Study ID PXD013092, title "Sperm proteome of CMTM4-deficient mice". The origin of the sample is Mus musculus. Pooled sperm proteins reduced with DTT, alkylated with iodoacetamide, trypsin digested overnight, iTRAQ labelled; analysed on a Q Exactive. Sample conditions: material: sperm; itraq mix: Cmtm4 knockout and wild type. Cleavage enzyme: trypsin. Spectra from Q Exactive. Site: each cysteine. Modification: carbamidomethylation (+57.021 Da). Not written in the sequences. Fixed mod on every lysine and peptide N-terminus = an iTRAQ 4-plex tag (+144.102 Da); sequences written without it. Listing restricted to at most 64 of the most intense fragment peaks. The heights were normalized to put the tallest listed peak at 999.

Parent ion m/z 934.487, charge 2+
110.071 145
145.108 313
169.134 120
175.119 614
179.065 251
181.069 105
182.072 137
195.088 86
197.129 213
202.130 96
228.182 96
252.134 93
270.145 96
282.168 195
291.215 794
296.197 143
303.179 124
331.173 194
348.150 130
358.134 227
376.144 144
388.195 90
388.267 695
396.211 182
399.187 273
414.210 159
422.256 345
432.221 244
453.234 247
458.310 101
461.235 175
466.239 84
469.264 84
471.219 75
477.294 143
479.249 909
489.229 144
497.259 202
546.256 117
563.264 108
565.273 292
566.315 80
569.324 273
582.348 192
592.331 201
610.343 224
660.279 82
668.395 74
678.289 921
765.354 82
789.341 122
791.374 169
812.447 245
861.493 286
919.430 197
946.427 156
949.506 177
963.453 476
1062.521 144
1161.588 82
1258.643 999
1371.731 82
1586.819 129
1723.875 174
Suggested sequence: HGGTIPVVPTAEFQDR
Match confidence: very high
Modifications: only the fixed ones | Elemental formula: C80[13C]3H130N23[15N]O25 | Calculated monoisotopic mass: 1866.9710 Da | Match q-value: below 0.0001 | From protein: Glutamate dehydrogenase 1, mitochondrial (Glud1, P26443) | Location: 481-496 | Taxon: Mus musculus | Neutral mass: 1866.959 Da | Stretches of unproven order: P9-T10, A11-E12, F13-D15
Fragment ions: 175.119 = y1, 565.273 = y4, 765.354 = y6, 963.453 = y8, 1062.521 = y9, 1161.588 = y10, 1258.643 = y11, 1371.731 = y12, 1586.819 = y15, 282.168 = b1, 396.211 = b3, 497.259 = b4, 610.343 = b5, 946.427 = y8-NH3, 479.249 = b4-H2O, 592.331 = b5-H2O, 469.264 = a4, 582.348 = a5, 252.134 = int PTA-H2O, 270.145 = int PTA, 296.197 = int PVV, 399.187 = int PTAE, 546.256 = int PTAEF, 110.071 = imm H, 145.108 = intact tag